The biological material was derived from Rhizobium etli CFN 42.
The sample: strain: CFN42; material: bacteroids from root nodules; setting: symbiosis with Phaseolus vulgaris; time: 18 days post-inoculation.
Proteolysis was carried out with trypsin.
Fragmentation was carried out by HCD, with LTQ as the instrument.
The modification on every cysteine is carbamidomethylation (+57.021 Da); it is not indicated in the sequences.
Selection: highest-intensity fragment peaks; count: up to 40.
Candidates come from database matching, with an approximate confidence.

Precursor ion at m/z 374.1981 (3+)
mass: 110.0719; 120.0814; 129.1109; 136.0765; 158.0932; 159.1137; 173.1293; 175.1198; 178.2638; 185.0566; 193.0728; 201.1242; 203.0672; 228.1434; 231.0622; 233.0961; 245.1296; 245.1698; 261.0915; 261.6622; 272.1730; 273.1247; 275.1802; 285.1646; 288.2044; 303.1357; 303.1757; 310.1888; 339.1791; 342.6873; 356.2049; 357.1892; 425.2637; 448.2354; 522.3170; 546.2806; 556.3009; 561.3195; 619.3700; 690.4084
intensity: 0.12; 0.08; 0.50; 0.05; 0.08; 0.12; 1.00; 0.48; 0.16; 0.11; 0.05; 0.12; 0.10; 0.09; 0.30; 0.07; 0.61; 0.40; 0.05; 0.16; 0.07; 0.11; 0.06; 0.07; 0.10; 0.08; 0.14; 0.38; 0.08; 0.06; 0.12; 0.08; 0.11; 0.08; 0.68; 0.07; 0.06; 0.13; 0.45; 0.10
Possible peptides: {"SLDDAPPHIR": "99%"}
PTMs: none | Elemental formula: C48H77N15O16 | Theoretical neutral mass: 1119.5673 Da | Precursor error: +4.6 ppm | Bonds covered: 7 of 9 | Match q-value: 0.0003 | Species: Rhizobium etli | Observed mass: 1119.572 Da | Order taken from the database: S1-L2
Fragment ions: 173.1293 a2 | 522.3170 y4 | 175.1198 y1 | 619.3700 y5 | 310.1888 y5 2+ | 231.0622 internal DD | 261.6622 y4 2+ | 201.1242 b2 | 110.0719 imm(H) | 425.2637 y3 | 288.2044 y2 | 203.0672 internal DD-CO | 690.4084 y6 | 158.0932 y1-NH3